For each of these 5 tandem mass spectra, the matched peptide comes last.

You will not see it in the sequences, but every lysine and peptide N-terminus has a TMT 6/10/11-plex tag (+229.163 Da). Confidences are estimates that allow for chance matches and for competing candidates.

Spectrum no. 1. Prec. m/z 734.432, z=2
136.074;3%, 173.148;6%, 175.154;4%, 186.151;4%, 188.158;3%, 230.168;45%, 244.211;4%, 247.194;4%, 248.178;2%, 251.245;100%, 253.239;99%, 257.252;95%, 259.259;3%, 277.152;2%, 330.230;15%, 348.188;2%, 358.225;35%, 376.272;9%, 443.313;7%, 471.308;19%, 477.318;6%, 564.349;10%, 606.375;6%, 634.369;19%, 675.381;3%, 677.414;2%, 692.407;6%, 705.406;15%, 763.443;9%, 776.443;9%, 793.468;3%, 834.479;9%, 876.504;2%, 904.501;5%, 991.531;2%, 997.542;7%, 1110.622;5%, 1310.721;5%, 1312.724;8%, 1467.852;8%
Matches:
* QLYAAQSTK (0.99)
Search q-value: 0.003 | Cleavage: one end was not made by the enzyme
Ion assignments:
136.074;3% = immonium Y, 173.148;6% = none, 175.154;4% = none, 186.151;4% = none, 188.158;3% = none, 230.168;45% = cleaved tag, 244.211;4% = none, 247.194;4% = none, 248.178;2% = none, 251.245;100% = none, 253.239;99% = none, 257.252;95% = none, 259.259;3% = none, 277.152;2% = none, 330.230;15% = a1, 348.188;2% = int. LYA, 358.225;35% = b1, 376.272;9% = y1, 443.313;7% = a2, 471.308;19% = b2, 477.318;6% = y2, 564.349;10% = y3, 606.375;6% = a3, 634.369;19% = b3, 675.381;3% = y4-NH3, 677.414;2% = a4, 692.407;6% = y4, 705.406;15% = b4, 763.443;9% = y5, 776.443;9% = b5, 793.468;3% = none, 834.479;9% = y6, 876.504;2% = a6, 904.501;5% = b6, 991.531;2% = b7, 997.542;7% = y7, 1110.622;5% = y8, 1310.721;5% = none, 1312.724;8% = none, 1467.852;8% = none

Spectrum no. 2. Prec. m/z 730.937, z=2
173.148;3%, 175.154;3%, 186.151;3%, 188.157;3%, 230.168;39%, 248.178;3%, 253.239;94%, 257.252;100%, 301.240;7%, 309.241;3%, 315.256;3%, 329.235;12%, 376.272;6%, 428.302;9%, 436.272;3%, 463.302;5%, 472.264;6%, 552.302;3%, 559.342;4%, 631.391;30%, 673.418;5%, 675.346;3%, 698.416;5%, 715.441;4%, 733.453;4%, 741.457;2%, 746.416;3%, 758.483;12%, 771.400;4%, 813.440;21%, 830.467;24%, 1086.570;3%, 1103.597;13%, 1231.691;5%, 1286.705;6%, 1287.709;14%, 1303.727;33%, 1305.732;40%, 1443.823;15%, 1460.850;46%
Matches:
* VVMRDPASK (0.99)
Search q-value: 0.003 | Cleavage: one end was not made by the enzyme
Ion assignments:
173.148;3% = none, 175.154;3% = none, 186.151;3% = none, 188.157;3% = none, 230.168;39% = cleaved tag, 248.178;3% = none, 253.239;94% = none, 257.252;100% = none, 301.240;7% = a1, 309.241;3% = none, 315.256;3% = none, 329.235;12% = b1, 376.272;6% = y1, 428.302;9% = b2, 436.272;3% = none, 463.302;5% = y2, 472.264;6% = none, 552.302;3% = none, 559.342;4% = b3, 631.391;30% = y4, 673.418;5% = none, 675.346;3% = none, 698.416;5% = b4-NH3, 715.441;4% = b4, 733.453;4% = none, 741.457;2% = none, 746.416;3% = y5, 758.483;12% = none, 771.400;4% = none, 813.440;21% = b5-NH3, 830.467;24% = b5, 1086.570;3% = none, 1103.597;13% = none, 1231.691;5% = none, 1286.705;6% = none, 1287.709;14% = none, 1303.727;33% = none, 1305.732;40% = none, 1443.823;15% = none, 1460.850;46% = p

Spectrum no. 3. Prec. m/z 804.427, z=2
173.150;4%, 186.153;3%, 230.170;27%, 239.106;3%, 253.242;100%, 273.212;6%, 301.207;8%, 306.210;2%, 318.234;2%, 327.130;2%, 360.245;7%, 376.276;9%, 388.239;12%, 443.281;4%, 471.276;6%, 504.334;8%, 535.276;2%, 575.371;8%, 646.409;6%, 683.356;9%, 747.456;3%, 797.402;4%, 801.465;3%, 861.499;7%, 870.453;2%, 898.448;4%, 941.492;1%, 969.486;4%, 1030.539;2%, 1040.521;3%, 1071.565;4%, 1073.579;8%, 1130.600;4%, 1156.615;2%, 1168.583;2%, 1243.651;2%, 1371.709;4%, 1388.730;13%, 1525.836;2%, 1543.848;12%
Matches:
* ASM(+15.99)PDNTAAQK (0.99)
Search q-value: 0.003 | Cleavage: one end was not made by the enzyme
Ion assignments:
173.150;4% = none, 186.153;3% = none, 230.170;27% = cleaved tag, 239.106;3% = none, 253.242;100% = none, 273.212;6% = a1, 301.207;8% = b1, 306.210;2% = none, 318.234;2% = none, 327.130;2% = int. PDN, 360.245;7% = a2, 376.276;9% = y1, 388.239;12% = b2, 443.281;4% = none, 471.276;6% = b3-CH4SO, 504.334;8% = y2, 535.276;2% = b3, 575.371;8% = y3, 646.409;6% = y4, 683.356;9% = b5-CH4SO, 747.456;3% = y5, 797.402;4% = b6-CH4SO, 801.465;3% = none, 861.499;7% = y6, 870.453;2% = none, 898.448;4% = b7-CH4SO, 941.492;1% = none, 969.486;4% = b8-CH4SO, 1030.539;2% = none, 1040.521;3% = b9-CH4SO, 1071.565;4% = none, 1073.579;8% = y8, 1130.600;4% = none, 1156.615;2% = y9-CH4SO, 1168.583;2% = b10-CH4SO, 1243.651;2% = y10-CH4SO, 1371.709;4% = none, 1388.730;13% = none, 1525.836;2% = none, 1543.848;12% = none

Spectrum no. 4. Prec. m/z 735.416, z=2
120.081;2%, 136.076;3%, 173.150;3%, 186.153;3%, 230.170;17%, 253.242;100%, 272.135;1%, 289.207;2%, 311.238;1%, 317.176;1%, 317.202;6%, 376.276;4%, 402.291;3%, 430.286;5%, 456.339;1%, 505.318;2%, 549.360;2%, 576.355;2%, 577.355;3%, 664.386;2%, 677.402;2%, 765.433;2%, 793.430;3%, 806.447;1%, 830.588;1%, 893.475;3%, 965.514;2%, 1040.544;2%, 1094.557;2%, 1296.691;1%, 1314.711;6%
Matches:
* SLFSETAEK (0.99)
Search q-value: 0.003 | Cleavage: one end was not made by the enzyme
Ion assignments:
120.081;2% = immonium F, 136.076;3% = none, 173.150;3% = none, 186.153;3% = none, 230.170;17% = cleaved tag, 253.242;100% = none, 272.135;1% = none, 289.207;2% = a1, 311.238;1% = none, 317.176;1% = none, 317.202;6% = b1, 376.276;4% = y1, 402.291;3% = a2, 430.286;5% = b2, 456.339;1% = none, 505.318;2% = y2, 549.360;2% = a3, 576.355;2% = y3, 577.355;3% = b3, 664.386;2% = b4, 677.402;2% = y4, 765.433;2% = a5, 793.430;3% = b5, 806.447;1% = y5, 830.588;1% = none, 893.475;3% = y6, 965.514;2% = b7, 1040.544;2% = y7, 1094.557;2% = b8, 1296.691;1% = none, 1314.711;6% = none

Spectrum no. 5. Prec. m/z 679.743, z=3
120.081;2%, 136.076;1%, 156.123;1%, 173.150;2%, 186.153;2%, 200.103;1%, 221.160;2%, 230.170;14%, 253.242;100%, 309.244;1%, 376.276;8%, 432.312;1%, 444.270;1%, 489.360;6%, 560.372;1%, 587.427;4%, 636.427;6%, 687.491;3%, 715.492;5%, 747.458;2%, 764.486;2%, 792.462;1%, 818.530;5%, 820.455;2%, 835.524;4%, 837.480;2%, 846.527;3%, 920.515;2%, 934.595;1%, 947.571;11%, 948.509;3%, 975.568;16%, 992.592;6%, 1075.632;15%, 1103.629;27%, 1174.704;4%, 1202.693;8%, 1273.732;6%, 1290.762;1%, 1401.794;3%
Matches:
* KQMEQVAQFLK (0.99)
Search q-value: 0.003 | Cleavage: one end was not made by the enzyme
Ion assignments:
120.081;2% = immonium F, 136.076;1% = none, 156.123;1% = none, 173.150;2% = none, 186.153;2% = none, 200.103;1% = none, 221.160;2% = none, 230.170;14% = cleaved tag, 253.242;100% = none, 309.244;1% = none, 376.276;8% = y1, 432.312;1% = none, 444.270;1% = none, 489.360;6% = y2, 560.372;1% = none, 587.427;4% = b1, 636.427;6% = y3, 687.491;3% = a2, 715.492;5% = b2, 747.458;2% = y4-NH3, 764.486;2% = y4, 792.462;1% = none, 818.530;5% = a3, 820.455;2% = none, 835.524;4% = y5, 837.480;2% = none, 846.527;3% = b3, 920.515;2% = none, 934.595;1% = y6, 947.571;11% = a4, 948.509;3% = none, 975.568;16% = b4, 992.592;6% = none, 1075.632;15% = a5, 1103.629;27% = b5, 1174.704;4% = a6, 1202.693;8% = b6, 1273.732;6% = b7, 1290.762;1% = none, 1401.794;3% = b8

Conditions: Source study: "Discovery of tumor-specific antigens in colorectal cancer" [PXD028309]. Sample source (organism): Homo sapiens. The enzyme used for digestion was trypsin. Tandem mass spectra were obtained on Orbitrap Exploris 480.